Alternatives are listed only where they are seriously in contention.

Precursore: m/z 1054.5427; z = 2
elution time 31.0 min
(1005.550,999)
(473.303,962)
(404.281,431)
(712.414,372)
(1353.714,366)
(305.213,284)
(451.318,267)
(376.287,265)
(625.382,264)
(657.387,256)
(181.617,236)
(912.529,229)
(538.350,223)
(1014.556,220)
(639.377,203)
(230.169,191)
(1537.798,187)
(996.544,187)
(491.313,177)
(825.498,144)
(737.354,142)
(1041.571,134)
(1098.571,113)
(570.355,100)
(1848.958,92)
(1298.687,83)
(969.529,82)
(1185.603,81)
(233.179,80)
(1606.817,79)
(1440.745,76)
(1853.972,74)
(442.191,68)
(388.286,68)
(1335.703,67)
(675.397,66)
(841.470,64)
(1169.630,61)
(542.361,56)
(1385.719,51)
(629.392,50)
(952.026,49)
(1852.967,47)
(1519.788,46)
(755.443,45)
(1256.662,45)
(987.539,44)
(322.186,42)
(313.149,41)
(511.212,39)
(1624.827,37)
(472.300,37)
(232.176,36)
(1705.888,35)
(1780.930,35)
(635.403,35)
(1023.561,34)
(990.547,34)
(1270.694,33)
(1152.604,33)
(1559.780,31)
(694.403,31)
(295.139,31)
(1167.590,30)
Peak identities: [(451.318, "y1"), (538.350, "y2"), (625.382, "y3"), (712.414, "y4"), (825.498, "y5"), (912.529, "y6"), (1041.571, "y7"), (1169.630, "y8"), (1256.662, "y9"), (1353.714, "y10"), (1440.745, "y11"), (1537.798, "y12"), (404.281, "b1"), (694.403, "y4-H2O"), (1023.561, "y7-H2O"), (1152.604, "y8-NH3"), (1335.703, "y10-H2O"), (1519.788, "y12-H2O"), (1606.817, "y13-H3PO4"), (473.303, "b2-H3PO4"), (570.355, "b3-H3PO4"), (657.387, "b4-H3PO4"), (737.354, "b4-H2O"), (841.470, "b6-H3PO4"), (969.529, "b7-H3PO4"), (1098.571, "b8-H3PO4"), (1185.603, "b9-H3PO4"), (1298.687, "b10-H3PO4"), (1385.719, "b11-H3PO4"), (1559.780, "b13-H3PO4"), (376.287, "a1"), (1005.550, "precursor-H3PO4^2"), (295.139, "internal PSQ-H2O"), (313.149, "internal PSQ"), (442.191, "internal PSQE"), (305.213, "intact tag")]
Top hit: [TMTpro]-VS[Phospho]PSPSQESLSSSK[TMTpro]
Match confidence: confident
Alternatives: none
Modified residues: a TMTpro tag on the N-terminus, phosphorylation on S2 and a TMTpro tag on K14 | Monoisotopic mass: 2107.0695 Da | Precursor error: +0.6 ppm | Intensity explained: 75% | Bond coverage: 13 of 13 | Protein's organism: Homo sapiens | Neutral mass: 2107.071 Da

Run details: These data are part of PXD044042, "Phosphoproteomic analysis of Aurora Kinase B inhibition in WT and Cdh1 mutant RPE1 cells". Organism(s): Homo sapiens. Urea lysis, reduction/alkylation, LysC/trypsin digestion, TMT16 labelling, pooling, Fe-NTA phosphopeptide enrichment, StageTip desalting; hrMS2 on Orbitrap Eclipse (flow-through fractionated by basic reverse phase for RTS-SPS-MS3). Conditions of this sample: strain: RPE1; material: cells; tmt mix: wild type and Cdh1 mutant, barasertib and untreated. Proteolysis was carried out with trypsin. Acquisition: HCD on Orbitrap Eclipse.